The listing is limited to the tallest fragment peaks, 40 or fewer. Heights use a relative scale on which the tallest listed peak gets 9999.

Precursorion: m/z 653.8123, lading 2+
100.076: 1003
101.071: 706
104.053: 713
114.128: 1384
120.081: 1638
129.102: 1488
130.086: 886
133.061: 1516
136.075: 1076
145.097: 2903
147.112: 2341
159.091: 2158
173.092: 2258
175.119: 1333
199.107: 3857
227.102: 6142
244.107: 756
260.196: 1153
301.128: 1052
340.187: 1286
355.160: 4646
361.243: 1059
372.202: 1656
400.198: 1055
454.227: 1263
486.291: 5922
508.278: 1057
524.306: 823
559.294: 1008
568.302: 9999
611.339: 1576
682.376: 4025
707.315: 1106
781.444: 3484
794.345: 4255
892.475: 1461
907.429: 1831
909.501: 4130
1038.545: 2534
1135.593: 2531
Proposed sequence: VGGWISSAC[Carbamidomethyl]VDR
Est. probability: 90%
PTMs: carbamidomethylation on C9
Chemical formula: C55H87N17O18S
Error: -2.7 ppm
Share of listed intensity explained: 16%
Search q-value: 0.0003
Measured neutral mass: 1305.610 Da
What each peak is:
  129.102 a(2)
  159.091 imm(W)
  175.119 y(1)
  372.202 a(4)
  400.198 b(4)
  707.315 y(6)
  794.345 y(7)
  907.429 y(8)
Probably co-isolated: ATPEQVASYTLK, 2+, precursor 654.35. Ions: y(1) 147.112, b(2) 173.092, y(2) 260.196, y(3) 361.243, y(4) 524.306, y(5) 611.339, y(6) 682.376, y(7) 781.444, y(8) 909.501, y(9) 1038.545, y(10) 1135.593

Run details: Sample: Arabidopsis thaliana. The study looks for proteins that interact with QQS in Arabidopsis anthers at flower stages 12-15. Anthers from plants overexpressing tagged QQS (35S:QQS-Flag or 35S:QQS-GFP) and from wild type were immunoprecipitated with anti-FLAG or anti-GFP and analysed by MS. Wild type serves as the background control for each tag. Experimental condition: material: anthers; time: flower stage 12-15; genotype: QQS overexpression (35S:QQS-Flag); extract: anti-FLAG immunoprecipitation. Protein cleavage by trypsin. Instrument and fragmentation method: LTQ, HCD.